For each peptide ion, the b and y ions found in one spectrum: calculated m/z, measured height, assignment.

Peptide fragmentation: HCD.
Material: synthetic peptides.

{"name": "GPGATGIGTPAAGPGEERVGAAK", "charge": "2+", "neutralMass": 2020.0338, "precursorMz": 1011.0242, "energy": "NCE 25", "peaks": [[212.103, 3, "b3"], [283.140, 9, "b4"], [346.208, 8, "y4"], [384.188, 9, "b5"], [441.209, 11, "b6"], [554.293, 24, "b7"], [601.378, 10, "y6"], [611.315, 9, "b8"], [712.362, 24, "b9"], [730.421, 12, "y7"], [734.381, 8, "y16(2+)"], [809.415, 4, "b10"], [819.434, 16, "y18(2+)"], [869.958, 16, "y19(2+)"], [880.452, 7, "b11"], [902.453, 8, "b21(2+)"], [933.987, 12, "y21(2+)"], [937.971, 12, "b22(2+)"], [951.489, 11, "b12"], [982.513, 5, "y22(2+)"], [1013.537, 16, "y10"], [1070.559, 33, "y11"], [1141.596, 15, "y12"], [1291.628, 5, "b16"], [1309.686, 100, "y14"], [1410.734, 13, "y15"], [1467.755, 51, "y16"]]}

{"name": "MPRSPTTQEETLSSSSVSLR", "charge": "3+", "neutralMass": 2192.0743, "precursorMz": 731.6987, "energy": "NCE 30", "peaks": [[175.119, 5, "y1"], [288.203, 3, "y2"], [375.235, 9, "y3"], [385.202, 4, "b3"], [386.195, 2, "b7(2+)"], [450.224, 7, "b8(2+)"], [472.234, 4, "b4"], [474.303, 7, "y4"], [514.745, 16, "b9(2+)"], [561.336, 10, "y5"], [579.266, 15, "b10(2+)"], [629.790, 19, "b11(2+)"], [648.367, 25, "y6"], [670.334, 7, "b6"], [686.332, 4, "b12(2+)"], [729.848, 5, "b13(2+)"], [735.400, 39, "y7"], [771.382, 9, "b7"], [773.364, 2, "b14(2+)"], [822.432, 100, "y8"], [899.440, 17, "b8"], [935.516, 27, "y9"], [1028.483, 10, "b9"], [1031.524, 3, "y19(2+)"], [1036.563, 24, "y10"], [1157.526, 9, "b10"], [1165.606, 8, "y11"], [1258.573, 8, "b11"], [1294.649, 6, "y12"]]}

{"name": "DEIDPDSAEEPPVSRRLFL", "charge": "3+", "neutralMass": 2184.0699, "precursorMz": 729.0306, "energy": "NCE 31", "peaks": [[132.102, 1, "y1"], [245.077, 41, "b2"], [358.161, 4, "b3"], [473.188, 3, "b4"], [542.835, 14, "y9(2+)"], [607.356, 3, "y10(2+)"], [671.878, 4, "y11(2+)"], [707.396, 4, "y12(2+)"], [750.912, 28, "y13(2+)"], [808.426, 10, "y14(2+)"], [856.952, 100, "y15(2+)"], [914.465, 30, "y16(2+)"], [971.007, 11, "y17(2+)"], [1084.663, 2, "y9"]]}

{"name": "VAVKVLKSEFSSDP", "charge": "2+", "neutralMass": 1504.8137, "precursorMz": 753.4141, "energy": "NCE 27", "peaks": [[116.071, 19, "y1"], [171.113, 6, "b2"], [231.098, 7, "y2"], [270.181, 5, "b3"], [398.276, 4, "b4"], [497.345, 10, "b5"], [610.429, 10, "b6"], [618.827, 4, "y11(2+)"], [695.882, 100, "b13(2+)"], [896.400, 4, "y8"], [1009.484, 6, "y9"], [1108.552, 6, "y10"], [1390.758, 4, "b13"]]}